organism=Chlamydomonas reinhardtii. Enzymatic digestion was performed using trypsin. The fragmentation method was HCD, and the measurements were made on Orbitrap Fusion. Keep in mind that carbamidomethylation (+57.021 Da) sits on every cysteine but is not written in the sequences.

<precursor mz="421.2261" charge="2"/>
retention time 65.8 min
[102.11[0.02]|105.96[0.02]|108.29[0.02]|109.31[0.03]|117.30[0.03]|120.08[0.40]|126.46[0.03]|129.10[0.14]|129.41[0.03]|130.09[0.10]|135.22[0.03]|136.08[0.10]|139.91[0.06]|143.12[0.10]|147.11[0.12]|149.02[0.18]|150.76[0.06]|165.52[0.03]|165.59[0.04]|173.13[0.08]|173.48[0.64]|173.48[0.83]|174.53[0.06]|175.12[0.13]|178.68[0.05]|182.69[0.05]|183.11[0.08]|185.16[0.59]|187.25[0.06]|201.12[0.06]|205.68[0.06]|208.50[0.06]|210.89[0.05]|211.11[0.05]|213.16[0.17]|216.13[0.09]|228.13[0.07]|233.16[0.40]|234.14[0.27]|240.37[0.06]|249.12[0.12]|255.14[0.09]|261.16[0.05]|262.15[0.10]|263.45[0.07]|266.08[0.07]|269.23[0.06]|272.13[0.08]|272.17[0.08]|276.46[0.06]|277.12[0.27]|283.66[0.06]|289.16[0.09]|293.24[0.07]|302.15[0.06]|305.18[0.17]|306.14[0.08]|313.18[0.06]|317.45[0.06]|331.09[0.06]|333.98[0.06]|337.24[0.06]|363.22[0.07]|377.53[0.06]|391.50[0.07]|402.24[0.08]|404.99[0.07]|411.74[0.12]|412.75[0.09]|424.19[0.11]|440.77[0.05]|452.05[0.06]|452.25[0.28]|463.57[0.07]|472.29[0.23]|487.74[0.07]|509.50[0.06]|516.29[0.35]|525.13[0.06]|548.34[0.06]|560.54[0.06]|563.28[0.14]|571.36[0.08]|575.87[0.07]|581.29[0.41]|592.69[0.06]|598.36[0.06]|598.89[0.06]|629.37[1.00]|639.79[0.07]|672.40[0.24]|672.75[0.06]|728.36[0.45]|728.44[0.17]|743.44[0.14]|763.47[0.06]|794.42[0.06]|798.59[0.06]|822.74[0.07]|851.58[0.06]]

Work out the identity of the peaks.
{"120.08": "Imm-F", "129.10": "y1-H2O", "130.09": "y1-NH3", "147.11": "y1", "216.13": "y2-H2O", "233.16": "a2", "234.14": "y2", "261.16": "b2", "305.18": "y3", "306.14": "internal-FAS", "424.19": "internal-FEF", "452.25": "y4", "563.28": "y5-H2O", "581.29": "y5", "728.36": "y6"}

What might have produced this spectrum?
IFEFASK - 99%